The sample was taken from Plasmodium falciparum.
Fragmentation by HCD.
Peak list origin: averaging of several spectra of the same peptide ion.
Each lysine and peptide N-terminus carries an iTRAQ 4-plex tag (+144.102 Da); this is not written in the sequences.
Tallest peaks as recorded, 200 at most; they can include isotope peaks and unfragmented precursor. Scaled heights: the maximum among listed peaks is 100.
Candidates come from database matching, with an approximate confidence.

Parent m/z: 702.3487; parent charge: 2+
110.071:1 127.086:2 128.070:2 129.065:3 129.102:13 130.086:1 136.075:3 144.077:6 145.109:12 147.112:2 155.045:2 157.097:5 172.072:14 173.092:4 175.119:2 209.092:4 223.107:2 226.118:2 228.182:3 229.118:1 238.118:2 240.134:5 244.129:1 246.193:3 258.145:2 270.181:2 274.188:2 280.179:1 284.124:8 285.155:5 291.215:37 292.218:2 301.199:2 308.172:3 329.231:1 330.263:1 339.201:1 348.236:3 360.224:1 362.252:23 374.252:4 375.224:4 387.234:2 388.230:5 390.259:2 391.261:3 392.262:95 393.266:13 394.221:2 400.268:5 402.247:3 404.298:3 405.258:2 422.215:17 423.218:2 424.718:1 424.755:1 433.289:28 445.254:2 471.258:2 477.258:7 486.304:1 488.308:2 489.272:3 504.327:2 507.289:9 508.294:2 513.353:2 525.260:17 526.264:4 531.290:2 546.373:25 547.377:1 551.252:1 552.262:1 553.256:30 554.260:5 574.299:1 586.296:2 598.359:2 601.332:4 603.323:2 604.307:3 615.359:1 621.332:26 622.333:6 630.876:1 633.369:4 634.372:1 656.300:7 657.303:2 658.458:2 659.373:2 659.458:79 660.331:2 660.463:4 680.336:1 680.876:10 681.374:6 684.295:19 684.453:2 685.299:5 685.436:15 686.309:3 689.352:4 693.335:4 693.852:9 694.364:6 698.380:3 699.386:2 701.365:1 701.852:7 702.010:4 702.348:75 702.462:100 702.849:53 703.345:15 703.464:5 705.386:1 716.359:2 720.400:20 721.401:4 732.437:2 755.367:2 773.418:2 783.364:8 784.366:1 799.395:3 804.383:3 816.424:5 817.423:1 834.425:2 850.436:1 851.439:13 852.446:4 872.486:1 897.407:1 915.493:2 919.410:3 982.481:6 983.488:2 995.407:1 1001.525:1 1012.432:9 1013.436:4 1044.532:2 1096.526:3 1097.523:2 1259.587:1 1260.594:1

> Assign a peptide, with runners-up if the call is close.
YNMMVNDTK - 0.99

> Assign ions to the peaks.
136.075 immonium Y | 145.109 whole tag | 274.188 y1-17 | 280.179 a1 | 291.215 y1 | 292.218 y1 M+1 | 308.172 b1 | 374.252 y2-18 | 392.262 y2 | 393.266 y2 M+1 | 394.221 a2 | 422.215 b2 | 423.218 b2 M+1 | 489.272 y3-18 | 507.289 y3 | 508.294 y3 M+1 | 525.260 a3 | 526.264 a3 M+1 | 553.256 b3 | 554.260 b3 M+1 | 603.323 y4-18 | 604.307 y4-17 | 621.332 y4 | 622.333 y4 M+1 | 656.300 a4 | 657.303 a4 M+1 | 684.295 b4 | 685.299 b4 M+1 | 686.309 b4 M+2 | 702.348 precursor^2 | 702.849 precursor^2 M+1 | 703.345 precursor^2 M+2 | 720.400 y5 | 721.401 y5 M+1 | 755.367 a5 | 783.364 b5 | 784.366 b5 M+1 | 851.439 y6 | 852.446 y6 M+1 | 897.407 b6 | 982.481 y7 | 983.488 y7 M+1 | 995.407 b7-17 | 1012.432 b7 | 1013.436 b7 M+1 | 1096.526 y8 | 1097.523 y8 M+1